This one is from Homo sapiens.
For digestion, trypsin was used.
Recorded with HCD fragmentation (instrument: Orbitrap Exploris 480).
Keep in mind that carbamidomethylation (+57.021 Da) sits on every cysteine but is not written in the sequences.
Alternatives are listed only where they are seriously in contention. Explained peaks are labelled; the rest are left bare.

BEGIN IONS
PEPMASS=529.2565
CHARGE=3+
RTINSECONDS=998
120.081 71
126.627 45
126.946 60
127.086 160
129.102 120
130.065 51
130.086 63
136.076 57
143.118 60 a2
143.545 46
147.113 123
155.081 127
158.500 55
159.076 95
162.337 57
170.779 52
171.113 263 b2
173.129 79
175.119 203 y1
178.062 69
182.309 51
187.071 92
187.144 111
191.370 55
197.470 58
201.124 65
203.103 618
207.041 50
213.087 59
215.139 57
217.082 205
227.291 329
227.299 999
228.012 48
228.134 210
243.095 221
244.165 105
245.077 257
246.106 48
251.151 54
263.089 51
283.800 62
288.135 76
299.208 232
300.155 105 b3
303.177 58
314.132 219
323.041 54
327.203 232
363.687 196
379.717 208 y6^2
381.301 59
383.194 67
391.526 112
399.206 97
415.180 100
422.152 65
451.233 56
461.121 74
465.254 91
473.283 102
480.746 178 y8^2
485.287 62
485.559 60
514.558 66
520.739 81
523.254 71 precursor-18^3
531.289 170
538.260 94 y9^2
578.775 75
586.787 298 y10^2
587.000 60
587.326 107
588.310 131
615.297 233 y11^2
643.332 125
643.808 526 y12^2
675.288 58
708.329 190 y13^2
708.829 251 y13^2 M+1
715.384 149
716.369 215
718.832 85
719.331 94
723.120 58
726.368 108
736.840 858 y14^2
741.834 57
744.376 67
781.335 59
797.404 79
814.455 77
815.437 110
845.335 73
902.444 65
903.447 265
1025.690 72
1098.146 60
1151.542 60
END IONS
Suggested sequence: LGEGGPDSDQAIRDR, confident
Molecular formula: C63H104N22O26
Precursor error: -1.0 ppm
Intensity explained: 27%
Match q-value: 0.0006
From protein: Protein FAM234A (FAM234A, Q9H0X4)
Position in protein: 528-542
Stretches of unproven order: S8-D9, Q10-D14